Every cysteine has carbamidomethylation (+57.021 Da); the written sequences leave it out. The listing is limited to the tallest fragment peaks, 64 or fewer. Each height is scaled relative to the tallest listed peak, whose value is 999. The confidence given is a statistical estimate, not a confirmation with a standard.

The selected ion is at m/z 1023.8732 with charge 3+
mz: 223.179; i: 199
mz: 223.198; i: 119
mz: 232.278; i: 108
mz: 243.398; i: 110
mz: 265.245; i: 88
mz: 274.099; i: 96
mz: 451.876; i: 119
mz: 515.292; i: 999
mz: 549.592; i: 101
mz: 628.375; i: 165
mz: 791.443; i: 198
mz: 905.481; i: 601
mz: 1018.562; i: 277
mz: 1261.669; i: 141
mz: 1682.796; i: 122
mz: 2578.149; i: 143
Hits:
1) VADGPAANVAQVLKDTGAEMLLNYLPVGSR - low, 60%
Neutral mass: 3068.598 Da
Interpreted peaks: y5 = 515.292; y6 = 628.375; y7 = 791.443; y8 = 905.481; y9 = 1018.562

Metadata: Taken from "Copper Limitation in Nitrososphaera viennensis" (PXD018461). The sample material stems from Nitrososphaera viennensis EN76. The sample: strain: EN76; material: cells; treatment: copper limitation (TETA chelator); time: 13 days; extract: TRIzol protein extract. The protease used was trypsin. The peptides were measured on Q Exactive Plus. Fragments with a clear isotope pattern were recalculated as singly charged ions.